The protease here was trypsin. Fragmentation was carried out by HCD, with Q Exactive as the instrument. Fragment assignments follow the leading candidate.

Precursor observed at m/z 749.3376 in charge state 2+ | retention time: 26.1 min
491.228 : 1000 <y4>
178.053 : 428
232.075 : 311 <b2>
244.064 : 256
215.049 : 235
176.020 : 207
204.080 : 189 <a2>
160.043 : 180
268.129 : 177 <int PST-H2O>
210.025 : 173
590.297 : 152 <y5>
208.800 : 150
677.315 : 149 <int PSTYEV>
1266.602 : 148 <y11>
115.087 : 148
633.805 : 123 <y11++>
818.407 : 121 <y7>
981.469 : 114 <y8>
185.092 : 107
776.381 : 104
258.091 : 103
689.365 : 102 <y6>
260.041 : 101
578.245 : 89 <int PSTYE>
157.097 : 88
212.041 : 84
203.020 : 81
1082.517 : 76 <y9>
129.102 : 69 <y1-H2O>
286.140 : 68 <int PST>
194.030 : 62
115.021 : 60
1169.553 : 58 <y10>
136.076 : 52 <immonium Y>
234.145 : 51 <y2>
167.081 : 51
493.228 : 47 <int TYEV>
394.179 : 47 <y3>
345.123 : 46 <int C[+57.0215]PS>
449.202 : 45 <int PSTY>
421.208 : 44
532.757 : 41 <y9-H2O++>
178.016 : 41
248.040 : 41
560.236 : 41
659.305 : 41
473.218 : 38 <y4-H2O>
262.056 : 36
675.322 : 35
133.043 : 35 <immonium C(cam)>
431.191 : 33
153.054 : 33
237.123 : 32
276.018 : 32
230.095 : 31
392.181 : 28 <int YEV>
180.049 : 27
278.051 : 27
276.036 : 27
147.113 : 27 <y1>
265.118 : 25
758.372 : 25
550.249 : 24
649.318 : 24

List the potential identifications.
AC[+57.0215]PSTYEVVPC[+57.0215]SK (confident, 99%)

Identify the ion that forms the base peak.
The signal at m/z 491.228 is annotated y4: the last 4 residues (PCSK), charge 1+.

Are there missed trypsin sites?
None.

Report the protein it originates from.
SCO-spondin (BOX15_Mlig000138g1, A0A267FNX5), residues 4632 to 4644 (shared; other genes: 6).